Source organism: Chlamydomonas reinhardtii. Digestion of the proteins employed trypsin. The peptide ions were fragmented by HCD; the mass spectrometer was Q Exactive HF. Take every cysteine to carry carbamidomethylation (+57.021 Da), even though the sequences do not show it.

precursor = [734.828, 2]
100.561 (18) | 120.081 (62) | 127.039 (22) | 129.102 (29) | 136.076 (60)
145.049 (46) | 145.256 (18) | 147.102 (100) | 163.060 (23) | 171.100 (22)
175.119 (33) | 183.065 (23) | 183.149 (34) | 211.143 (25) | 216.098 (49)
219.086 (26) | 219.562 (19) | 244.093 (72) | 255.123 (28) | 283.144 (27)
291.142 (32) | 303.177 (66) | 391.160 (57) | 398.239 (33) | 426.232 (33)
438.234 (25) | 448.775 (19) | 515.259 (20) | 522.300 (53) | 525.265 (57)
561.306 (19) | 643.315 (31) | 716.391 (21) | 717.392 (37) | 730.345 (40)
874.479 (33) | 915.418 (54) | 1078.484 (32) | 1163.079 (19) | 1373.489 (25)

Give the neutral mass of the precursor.
By the relation M = (m/z − 1.00728) × 2, M is 1467.641 Da.

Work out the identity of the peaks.
244.093: b2, 303.177: y3, 120.081: imm F, 136.076: imm Y, 391.160: b3, 915.418: y10, 216.098: a2, 730.345: y8, 175.119: y1, 1078.484: y11, 643.315: y7, 515.259: y5

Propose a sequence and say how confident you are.
NEFYGQSGAPDAGR
Confidence: 99%